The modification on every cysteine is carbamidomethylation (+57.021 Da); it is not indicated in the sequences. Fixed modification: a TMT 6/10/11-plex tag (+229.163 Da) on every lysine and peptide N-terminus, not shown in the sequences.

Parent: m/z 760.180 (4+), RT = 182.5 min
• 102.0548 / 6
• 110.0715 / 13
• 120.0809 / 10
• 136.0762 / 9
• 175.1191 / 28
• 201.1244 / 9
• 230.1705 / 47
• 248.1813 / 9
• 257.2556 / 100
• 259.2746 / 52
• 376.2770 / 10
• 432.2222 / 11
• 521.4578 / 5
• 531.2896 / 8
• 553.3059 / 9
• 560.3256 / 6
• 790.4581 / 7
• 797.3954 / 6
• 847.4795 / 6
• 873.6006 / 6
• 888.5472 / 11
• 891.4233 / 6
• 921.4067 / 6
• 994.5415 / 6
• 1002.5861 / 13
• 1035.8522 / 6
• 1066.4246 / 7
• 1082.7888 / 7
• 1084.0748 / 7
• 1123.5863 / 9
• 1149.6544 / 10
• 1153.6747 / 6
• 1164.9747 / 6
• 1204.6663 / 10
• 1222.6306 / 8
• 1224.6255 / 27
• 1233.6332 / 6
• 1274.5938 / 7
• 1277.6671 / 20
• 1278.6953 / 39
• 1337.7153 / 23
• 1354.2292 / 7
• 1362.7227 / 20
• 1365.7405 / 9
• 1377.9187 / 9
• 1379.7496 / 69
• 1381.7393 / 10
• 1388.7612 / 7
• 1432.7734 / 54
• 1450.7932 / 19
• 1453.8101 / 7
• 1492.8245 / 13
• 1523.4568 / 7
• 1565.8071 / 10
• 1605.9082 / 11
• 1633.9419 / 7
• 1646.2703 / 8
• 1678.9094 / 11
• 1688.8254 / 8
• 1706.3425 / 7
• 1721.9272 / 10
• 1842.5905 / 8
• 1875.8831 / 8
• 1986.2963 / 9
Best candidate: GKATECVLDLLTEFNKVQER - high
Mods: only the fixed ones | Theoretical neutral mass: 3036.6886 Da | Matched intensity: 40% | Backbone bonds with an ion: 12 of 19 | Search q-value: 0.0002 | From protein: Fucolectin tachylectin-4 pentraxin-1 domain-containing protein (MGAL_10B059956, A0A8B6E4M4) | Organism: Mytilus galloprovincialis | Measured neutral mass: 3036.691 Da
Fragment assignments:
102.0548,immonium E
120.0809,immonium F
175.1191,y1
230.1705,intact tag
432.2222,y3
531.2896,y4
553.3059,b6++
888.5472,y5
1002.5861,y6
1149.6544,y7
1204.6663,b7
1278.6953,y8
1362.7227,y9-NH3
1379.7496,y9
1432.7734,b9
1492.8245,y10
1605.9082,y11

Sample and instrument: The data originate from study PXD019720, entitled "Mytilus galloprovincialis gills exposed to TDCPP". The sample is from Mytilus galloprovincialis. The sample: run type: fraction series; material: gills; mixed conditions: control, solvent control (acetone) and TDCPP 10 µg/L at 7 and 28 days; extract: high pH reversed-phase peptide fraction; fraction: fraction 7. Peptides were generated by digestion with trypsin. Spectra from LTQ Orbitrap Elite.